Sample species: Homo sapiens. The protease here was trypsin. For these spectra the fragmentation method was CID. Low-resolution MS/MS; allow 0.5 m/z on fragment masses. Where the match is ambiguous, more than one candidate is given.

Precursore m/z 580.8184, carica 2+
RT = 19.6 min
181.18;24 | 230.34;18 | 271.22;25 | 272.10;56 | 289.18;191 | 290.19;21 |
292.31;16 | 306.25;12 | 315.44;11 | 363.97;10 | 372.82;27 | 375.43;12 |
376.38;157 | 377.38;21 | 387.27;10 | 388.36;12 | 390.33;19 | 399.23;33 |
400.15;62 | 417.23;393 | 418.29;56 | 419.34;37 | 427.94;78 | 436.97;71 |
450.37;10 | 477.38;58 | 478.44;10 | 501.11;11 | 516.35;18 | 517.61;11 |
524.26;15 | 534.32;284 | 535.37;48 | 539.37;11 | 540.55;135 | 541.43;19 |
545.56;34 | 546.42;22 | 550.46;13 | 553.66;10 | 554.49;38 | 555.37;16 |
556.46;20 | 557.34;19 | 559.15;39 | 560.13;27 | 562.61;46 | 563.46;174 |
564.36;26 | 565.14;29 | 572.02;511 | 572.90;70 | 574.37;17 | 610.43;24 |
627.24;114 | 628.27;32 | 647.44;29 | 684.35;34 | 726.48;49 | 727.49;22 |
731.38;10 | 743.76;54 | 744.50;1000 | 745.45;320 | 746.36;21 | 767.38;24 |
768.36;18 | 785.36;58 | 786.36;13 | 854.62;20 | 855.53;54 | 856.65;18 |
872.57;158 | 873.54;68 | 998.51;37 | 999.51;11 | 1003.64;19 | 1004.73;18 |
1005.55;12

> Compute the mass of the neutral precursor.
That works out to 1159.622 Da: (m/z − 1.00728) × 2.

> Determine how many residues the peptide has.
Residues: 8.

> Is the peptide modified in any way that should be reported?
Modified: yes (carbamidomethylation on C1 and a TMT 6/10/11-plex tag on K8).

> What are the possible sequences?
C[+57.0215]QQPIGTK[+229.1629]
Conf.: 99%

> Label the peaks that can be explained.
271.22 b(2)-H2O, 272.10 b(2)-NH3, 289.18 b(2), 372.82 y(5)++, 376.38 y(1), 377.38 y(1) M+1, 399.23 b(3)-H2O, 400.15 b(3)-NH3, 417.23 b(3), 418.29 b(3) M+1, 436.97 y(6)++, 477.38 y(2), 478.44 y(2) M+1, 534.32 y(3), 535.37 y(3) M+1, 572.02 precursor-H2O++, 627.24 b(5), 628.27 b(5) M+1, 647.44 y(4), 684.35 b(6), 726.48 y(5)-H2O, 744.50 y(5), 745.45 y(5) M+1, 767.38 b(7)-H2O, 785.36 b(7), 786.36 b(7) M+1, 855.53 y(6)-NH3, 856.65 y(6)-NH3 M+1, 872.57 y(6), 873.54 y(6) M+1

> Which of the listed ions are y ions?
y1, y2, y3, y4, y5 and y6.

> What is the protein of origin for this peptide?
Four and a half LIM domains protein 2 (FHL2, Q14192), residues 132 to 139.

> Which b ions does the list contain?
b2, b3, b5, b6 and b7.